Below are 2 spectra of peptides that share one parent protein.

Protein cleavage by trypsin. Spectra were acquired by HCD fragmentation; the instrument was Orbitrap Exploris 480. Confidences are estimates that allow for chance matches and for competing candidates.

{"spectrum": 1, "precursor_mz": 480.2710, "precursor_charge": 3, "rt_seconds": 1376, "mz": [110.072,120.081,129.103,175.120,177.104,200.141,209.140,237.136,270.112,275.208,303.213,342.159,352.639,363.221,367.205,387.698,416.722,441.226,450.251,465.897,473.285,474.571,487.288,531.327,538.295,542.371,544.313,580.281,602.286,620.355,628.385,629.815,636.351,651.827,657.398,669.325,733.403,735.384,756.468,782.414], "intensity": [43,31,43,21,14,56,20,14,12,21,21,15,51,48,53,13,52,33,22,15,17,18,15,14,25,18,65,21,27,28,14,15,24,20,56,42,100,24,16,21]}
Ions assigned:
275.21,y2
487.29,y4
544.31,y5
657.40,y6
342.16,b3
441.23,b4
669.33,b6
782.41,b7
129.10,y1-H2O
177.10,a2
270.11,int GPD
110.07,imm. H
120.08,imm. F
Top hit: FGHVPMILGPDKK, 99%

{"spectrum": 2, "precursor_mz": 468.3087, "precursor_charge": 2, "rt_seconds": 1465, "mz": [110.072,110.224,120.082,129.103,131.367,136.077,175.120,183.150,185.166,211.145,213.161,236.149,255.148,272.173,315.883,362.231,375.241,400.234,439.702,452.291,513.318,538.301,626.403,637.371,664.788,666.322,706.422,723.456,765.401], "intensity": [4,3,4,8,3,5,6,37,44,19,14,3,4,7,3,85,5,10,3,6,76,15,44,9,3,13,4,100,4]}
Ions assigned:
175.12,y1
272.17,y2
400.23,y3
513.32,y4
626.40,y5
723.46,y6
362.23,y6^2
213.16,b2
255.15,y2-NH3
185.17,a2
183.15,int PL-CO
211.15,int PL
452.29,int PLLQ
Top hit: IVPLLQPR, 99%

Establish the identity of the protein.
Glutamate--tRNA ligase (gltX, A0A4P6HHH1, Solidesulfovibrio carbinolicus).

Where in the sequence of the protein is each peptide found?
FGHVPMILGPDKK (223-235), IVPLLQPR (342-349).

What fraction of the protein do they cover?
21/464 residues (5%).